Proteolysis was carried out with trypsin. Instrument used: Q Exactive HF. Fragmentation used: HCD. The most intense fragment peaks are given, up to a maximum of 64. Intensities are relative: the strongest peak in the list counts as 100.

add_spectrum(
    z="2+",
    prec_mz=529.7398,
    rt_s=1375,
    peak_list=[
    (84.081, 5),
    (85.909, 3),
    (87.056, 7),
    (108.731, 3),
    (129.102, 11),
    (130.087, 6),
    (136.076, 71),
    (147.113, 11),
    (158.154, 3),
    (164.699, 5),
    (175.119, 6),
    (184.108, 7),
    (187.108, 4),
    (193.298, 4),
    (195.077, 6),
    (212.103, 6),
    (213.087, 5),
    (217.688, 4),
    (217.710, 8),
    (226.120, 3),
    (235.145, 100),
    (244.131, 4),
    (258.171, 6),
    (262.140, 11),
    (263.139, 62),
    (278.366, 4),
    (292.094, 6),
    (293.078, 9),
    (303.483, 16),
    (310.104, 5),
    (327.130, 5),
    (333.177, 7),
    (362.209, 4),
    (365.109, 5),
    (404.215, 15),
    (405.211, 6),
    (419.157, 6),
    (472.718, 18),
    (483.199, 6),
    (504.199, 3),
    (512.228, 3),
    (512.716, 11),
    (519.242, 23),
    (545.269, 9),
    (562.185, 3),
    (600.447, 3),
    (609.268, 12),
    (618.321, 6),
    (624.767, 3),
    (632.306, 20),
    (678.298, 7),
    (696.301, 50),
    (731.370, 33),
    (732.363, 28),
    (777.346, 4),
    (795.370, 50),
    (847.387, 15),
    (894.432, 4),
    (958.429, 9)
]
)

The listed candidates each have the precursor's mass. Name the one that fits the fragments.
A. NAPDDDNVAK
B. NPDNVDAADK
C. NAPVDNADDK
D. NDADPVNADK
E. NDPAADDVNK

Answer: B, NPDNVDAADK. How many b and y ions match? 2 for A, 9 for B, 3 for C, 4 for D and 4 for E.

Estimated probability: 0.99
Fragment matches: y1 147.113, y2 262.140, y3 333.177, y4 404.215, y5 519.242, y8 847.387, y9^2 472.718, b2 212.103, b3 327.130, y1-H2O 129.102, y1-NH3 130.087, y2-H2O 244.131, b2-NH3 195.077, b3-NH3 310.104, a1 87.056, a2 184.108, K-NH3 immonium 84.081
Likely also present: VYVSGM(ox)SGNK [z=2] - b2 263.139, b3 362.209, y4 405.211, y6 609.268, y7 696.301, y8 795.370, y9 958.429